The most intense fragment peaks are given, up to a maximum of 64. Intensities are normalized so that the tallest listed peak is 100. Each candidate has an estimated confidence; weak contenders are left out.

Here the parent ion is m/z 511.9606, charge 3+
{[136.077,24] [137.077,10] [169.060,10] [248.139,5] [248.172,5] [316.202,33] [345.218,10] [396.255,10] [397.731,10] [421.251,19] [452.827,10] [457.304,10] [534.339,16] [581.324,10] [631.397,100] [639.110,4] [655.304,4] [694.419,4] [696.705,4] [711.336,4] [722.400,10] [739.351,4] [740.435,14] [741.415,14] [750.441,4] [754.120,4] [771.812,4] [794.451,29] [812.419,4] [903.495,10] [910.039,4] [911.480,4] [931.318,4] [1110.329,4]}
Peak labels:
421.251,y3
534.339,y4
631.397,y5
316.202,y5(2+)
794.451,y6
397.731,y6(2+)
903.495,b8
169.060,b2-H2O
722.400,b7-H2O
136.077,imm. Y
Best candidate: EGIVDLLYPLFVR, probability 0.90
Mods: none
Chemical formula: C74H116N16O19
Calculated monoisotopic mass: 1532.8603 Da
Mass error: -0.2 ppm
Intensity explained: 63%
Backbone bonds with an ion: 4 of 12
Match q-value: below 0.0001
Measured neutral mass: 1532.860 Da

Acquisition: The sample: organism: Schwanniomyces etchellsii; strain: CECT 11406; material: yeast cells. Enzymatic digestion was performed using trypsin. Spectrometer: TripleTOF 6600+.